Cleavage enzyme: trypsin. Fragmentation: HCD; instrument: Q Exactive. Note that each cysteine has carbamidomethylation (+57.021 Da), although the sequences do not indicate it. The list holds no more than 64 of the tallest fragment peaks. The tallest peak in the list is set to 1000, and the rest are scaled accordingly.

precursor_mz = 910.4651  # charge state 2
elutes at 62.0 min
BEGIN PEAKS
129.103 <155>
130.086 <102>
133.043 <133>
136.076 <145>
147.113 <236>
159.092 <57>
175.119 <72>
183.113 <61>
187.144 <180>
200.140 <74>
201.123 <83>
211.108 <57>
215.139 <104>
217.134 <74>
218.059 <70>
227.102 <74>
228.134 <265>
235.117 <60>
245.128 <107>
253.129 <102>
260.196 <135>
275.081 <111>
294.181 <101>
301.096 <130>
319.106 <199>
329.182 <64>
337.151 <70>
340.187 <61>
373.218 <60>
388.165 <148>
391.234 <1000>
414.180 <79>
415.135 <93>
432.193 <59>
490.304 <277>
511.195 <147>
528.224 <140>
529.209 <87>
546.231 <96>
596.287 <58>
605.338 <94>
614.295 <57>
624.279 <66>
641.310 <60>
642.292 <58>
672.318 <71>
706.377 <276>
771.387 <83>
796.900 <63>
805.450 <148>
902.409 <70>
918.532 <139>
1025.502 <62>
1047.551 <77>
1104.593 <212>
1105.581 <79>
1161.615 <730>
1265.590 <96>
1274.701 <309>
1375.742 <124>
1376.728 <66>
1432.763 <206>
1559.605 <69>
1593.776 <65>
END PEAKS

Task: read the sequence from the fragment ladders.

At charge 2+, a precursor m/z of 910.4651 gives a neutral mass of 1818.916 Da.

y fragments, read from the C-terminus, starting with one water and one proton (19.018):
y1 147.113: +128.095 = K
y2 294.181: +147.068 = F
y3 391.234: +97.053 = P
y4 490.304: +99.070 = V
y6 706.377: +216.073 = possibly D + T, or E + S (order not shown)
y7 805.450: +99.073 = V
y8 918.532: +113.082 = L/I
y 1104.593: +186.061 = possibly W, or A + D, or E + G (order not shown)
y 1161.615: +57.022 = G
y 1274.701: +113.086 = L/I
y 1375.742: +101.041 = T
y 1432.763: +57.021 = G
Intact peptide (MH+) less the final y ion: 387.16 = a stretch that the mass alone does not identify

Here is the b series, read from the N-terminus and starting from a proton (1.007):
b2 228.134: +227.127 = possibly A + R, or L/I + N, or Q + V (order not shown)
b3 388.165: +160.031 = C(+57.02)
b5 546.231: +158.066 = possibly A + S, or G + T (order not shown)
b 902.409: +356.178 = a stretch that the mass alone does not identify

Combined: <227.127>CGTLG<186.061>LV<216.073>VPFK. These steps give only the mass of each gap. Leu and Ile weigh the same, so both are written L.

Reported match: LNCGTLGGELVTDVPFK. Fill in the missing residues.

227.127 = LN (calculated 227.127)
186.061 = GE (calculated 186.064)
216.073 = TD (calculated 216.075)
Whole peptide: calculated 1818.919 Da, measured 1818.916.

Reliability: 99%
Explained peaks: {"y3": 391.234, "y11": 1161.615, "y12": 1274.701, "y4": 490.304, "y6": 706.377, "b2": 228.134, "y1": 147.113, "y10": 1104.593, "y14": 1432.763, "int CGT": 319.106, "int TL-CO": 187.144, "y1-H2O": 129.103, "b3": 388.165, "y7": 805.450, "b5-H2O": 528.224, "y8": 918.532, "imm. C(cam)": 133.043, "int CGT-H2O": 301.096, "y13": 1375.742, "int NC": 275.081, "int PF": 245.128, "int TL": 215.139, "y1-NH3": 130.086, "y2": 294.181, "b5": 546.231, "b5-NH3": 529.209, "int VT": 201.123, "int PF-CO": 217.134, "a2": 200.140, "int CG": 218.059, "b9": 902.409, "int GTLG": 329.182, "y15++": 796.900, "int VT-H2O": 183.113, "b6-H2O": 641.310, "int CGTL": 432.193, "b6-NH3": 642.292, "b2-NH3": 211.108}